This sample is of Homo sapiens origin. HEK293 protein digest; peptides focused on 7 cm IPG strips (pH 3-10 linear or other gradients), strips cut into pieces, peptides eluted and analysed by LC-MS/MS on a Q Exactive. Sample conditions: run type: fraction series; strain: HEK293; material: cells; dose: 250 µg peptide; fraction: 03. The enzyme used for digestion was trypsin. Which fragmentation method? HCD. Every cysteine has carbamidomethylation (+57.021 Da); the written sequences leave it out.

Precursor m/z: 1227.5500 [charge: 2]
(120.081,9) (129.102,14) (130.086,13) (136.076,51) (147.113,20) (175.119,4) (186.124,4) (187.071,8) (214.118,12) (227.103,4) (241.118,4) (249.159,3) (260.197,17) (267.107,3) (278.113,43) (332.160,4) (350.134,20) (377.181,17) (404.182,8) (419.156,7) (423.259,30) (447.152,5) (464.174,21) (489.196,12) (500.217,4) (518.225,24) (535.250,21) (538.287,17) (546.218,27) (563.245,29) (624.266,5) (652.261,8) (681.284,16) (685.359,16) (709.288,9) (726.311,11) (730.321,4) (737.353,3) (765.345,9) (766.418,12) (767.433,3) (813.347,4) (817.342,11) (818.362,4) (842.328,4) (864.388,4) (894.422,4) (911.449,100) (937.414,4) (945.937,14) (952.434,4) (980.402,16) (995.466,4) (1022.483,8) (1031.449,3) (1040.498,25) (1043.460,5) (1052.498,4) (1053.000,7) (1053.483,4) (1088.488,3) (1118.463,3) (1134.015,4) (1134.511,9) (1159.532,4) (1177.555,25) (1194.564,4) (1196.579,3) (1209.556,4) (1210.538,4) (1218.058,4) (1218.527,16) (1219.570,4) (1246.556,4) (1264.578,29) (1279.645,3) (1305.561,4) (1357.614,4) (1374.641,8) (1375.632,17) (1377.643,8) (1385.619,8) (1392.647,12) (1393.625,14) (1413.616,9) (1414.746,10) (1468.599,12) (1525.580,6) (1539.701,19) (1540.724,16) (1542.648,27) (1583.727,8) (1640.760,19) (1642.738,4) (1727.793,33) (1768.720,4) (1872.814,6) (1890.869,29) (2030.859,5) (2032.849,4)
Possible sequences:
1. GEYNVYSTFQSHEPEFDYLK via the M+1 peak: 0.90
PTMs: none; Molecular formula: C113H153N25O37; Calculated mass: 2452.0859 Da; Matched intensity: 78%; Cleavages seen: 17 of 19; Neutral mass: 2453.085 Da (M+1 peak)
Annotated peaks: y1 = 147.113, y2 = 260.197, y3 = 423.259, y4 = 538.287, y5 = 685.359, y7 = 911.449, y8 = 1040.498, y9 = 1177.555, y10 = 1264.578, y11 = 1392.647, y12 = 1539.701, y13 = 1640.760, y14 = 1727.793, y14^2+ = 864.388, y15 = 1890.869, y15^2+ = 945.937, y16^2+ = 995.466, y17^2+ = 1052.498, y18^2+ = 1134.015, b2 = 187.071, b3 = 350.134, b4 = 464.174, b5 = 563.245, b6 = 726.311, b7 = 813.347, b12 = 1413.616, b13 = 1542.648, b15 = 1768.720, b17 = 2030.859, y1-H2O = 129.102, y1-NH3 = 130.086, y7-NH3 = 894.422, y8-H2O = 1022.483, y9-H2O = 1159.532, y10-H2O = 1246.556, y11-H2O = 1374.641, y11-NH3 = 1375.632, y15-H2O = 1872.814, y15-NH3^2+ = 937.414, b4-NH3 = 447.152, b5-NH3 = 546.218, b6-NH3 = 709.288, b9-H2O = 1043.460, a5 = 535.250, a12 = 1385.619, prec-H2O^2+ = 1218.058, prec-NH3^2+ = 1218.527, NV-CO internal = 186.124, NV internal = 214.118, EP internal = 227.103, HE internal = 267.107, YN internal = 278.113, YNV internal = 377.181, PEFD internal = 489.196, PEFDY internal = 652.261, PEFDYL internal = 765.345, imm F = 120.081, imm Y = 136.076, y17^2+ 13C = 1053.000, y18^2+ 13C = 1134.511